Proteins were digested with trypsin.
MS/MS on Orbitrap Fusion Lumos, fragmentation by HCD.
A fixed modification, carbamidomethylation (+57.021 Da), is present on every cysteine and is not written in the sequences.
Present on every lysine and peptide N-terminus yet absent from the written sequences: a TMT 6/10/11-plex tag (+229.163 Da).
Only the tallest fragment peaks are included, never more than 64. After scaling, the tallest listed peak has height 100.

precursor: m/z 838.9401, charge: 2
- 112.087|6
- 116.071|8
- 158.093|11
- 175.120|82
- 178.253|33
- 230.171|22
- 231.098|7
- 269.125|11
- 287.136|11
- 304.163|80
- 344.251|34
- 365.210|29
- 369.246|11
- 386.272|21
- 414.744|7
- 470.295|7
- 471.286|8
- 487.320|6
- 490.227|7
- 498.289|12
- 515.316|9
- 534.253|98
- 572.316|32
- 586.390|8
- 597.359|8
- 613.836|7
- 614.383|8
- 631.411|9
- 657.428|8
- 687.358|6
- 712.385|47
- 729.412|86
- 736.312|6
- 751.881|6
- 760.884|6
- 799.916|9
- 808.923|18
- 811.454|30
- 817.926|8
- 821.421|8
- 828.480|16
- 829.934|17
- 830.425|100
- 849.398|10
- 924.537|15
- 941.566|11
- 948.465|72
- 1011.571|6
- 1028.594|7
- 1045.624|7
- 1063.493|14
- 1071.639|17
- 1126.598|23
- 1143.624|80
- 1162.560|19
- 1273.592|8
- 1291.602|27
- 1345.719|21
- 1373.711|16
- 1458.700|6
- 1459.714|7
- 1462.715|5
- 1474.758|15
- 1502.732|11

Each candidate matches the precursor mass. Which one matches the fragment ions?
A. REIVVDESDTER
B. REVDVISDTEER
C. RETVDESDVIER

The answer is REVDVISDTEER, option B. Matched b and y ions stand at 13 for A, 22 for B and 10 for C.

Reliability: confident, 99%
Matched peaks:
112.087	R-NH3 immonium
158.093	y1-NH3
175.120	y1
230.171	intact tag
231.098	int TE
287.136	y2-NH3
304.163	y2
386.272	b1
471.286	b6++
487.320	a2
498.289	b2-NH3
515.316	b2
534.253	y4
572.316	b8++
586.390	a3
597.359	b3-NH3
613.836	b9-H2O++
614.383	b3
687.358	b10++
712.385	b4-NH3
729.412	b4
736.312	y6
751.881	b11++
811.454	b5-NH3
828.480	b5
829.934	p-H2O++
830.425	p-NH3++
849.398	y7
924.537	b6-NH3
941.566	b6
948.465	y8
1011.571	b7-NH3
1028.594	b7
1063.493	y9
1126.598	b8-NH3
1143.624	b8
1162.560	y10
1273.592	y11-H2O
1291.602	y11
1345.719	a10
1373.711	b10